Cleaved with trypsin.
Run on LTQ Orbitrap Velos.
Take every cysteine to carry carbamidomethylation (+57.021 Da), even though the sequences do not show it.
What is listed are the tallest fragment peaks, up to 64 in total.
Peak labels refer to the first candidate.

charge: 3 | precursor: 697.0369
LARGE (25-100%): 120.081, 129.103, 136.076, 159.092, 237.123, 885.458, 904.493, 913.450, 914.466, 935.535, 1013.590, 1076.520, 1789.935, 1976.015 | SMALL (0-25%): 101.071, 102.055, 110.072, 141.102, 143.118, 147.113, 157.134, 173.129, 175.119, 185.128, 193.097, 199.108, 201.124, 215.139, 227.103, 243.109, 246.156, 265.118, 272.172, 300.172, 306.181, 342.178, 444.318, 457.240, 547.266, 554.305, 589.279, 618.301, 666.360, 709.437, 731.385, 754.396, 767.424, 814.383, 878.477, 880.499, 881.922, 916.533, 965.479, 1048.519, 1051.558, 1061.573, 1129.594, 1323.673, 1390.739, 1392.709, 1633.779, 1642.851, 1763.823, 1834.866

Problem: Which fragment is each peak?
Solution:
y1	147.11
y4	444.32
y8	916.53
y9	1013.59
y14+++	554.31
y15	1789.94
y16	1976.02
b2	300.17
b6	814.38
b7	913.45
b8	1076.52
y1-H2O	129.10
a7	885.46
a8	1048.52
imm E	102.06
imm Y	136.08
imm W	159.09

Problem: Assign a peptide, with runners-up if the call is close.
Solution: IWEDRNVYPEETILALK
Certainty: 99%